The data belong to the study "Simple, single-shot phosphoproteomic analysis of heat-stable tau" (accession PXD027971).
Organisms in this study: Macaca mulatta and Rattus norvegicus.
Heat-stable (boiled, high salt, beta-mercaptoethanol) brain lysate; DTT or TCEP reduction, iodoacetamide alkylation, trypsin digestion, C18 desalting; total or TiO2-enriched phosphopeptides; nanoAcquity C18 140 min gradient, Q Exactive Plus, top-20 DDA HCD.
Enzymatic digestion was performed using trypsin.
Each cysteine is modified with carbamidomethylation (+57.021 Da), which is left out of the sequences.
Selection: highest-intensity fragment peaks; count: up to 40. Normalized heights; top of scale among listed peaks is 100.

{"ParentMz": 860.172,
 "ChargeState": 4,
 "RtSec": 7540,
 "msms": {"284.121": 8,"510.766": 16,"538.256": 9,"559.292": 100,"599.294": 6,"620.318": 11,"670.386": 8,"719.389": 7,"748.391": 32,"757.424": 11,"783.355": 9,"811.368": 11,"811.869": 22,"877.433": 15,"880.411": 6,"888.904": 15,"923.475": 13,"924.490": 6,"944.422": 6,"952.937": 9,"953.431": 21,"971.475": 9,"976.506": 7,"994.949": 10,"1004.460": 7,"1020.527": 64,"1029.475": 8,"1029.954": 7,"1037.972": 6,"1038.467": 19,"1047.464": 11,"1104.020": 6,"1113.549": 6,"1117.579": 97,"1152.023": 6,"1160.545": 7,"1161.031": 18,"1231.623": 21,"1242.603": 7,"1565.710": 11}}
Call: KPSPFLSPSGDHEAN[+0.9840]GPGETSLNPPGFVTATAEK
Confidence in the match: 85%
Not ruled out: none of these (15%)
Fragment assignments:
internal PGE: 284.121
y10^2+: 510.766
y11^2+: 559.292
y6: 620.318
b6: 670.386
y7: 719.389
b7: 757.424
b15^2+: 783.355
b16^2+: 811.869
b18^2+: 888.904
y9: 923.475
b19-H2O^2+: 944.422
b19^2+: 953.431
b20-H2O^2+: 994.949
y10: 1020.527
b21-H2O^2+: 1038.467
b21^2+: 1047.464
b11: 1113.549
y11: 1117.579
b23-H2O^2+: 1152.023
b23^2+: 1161.031
y12: 1231.623
b15: 1565.710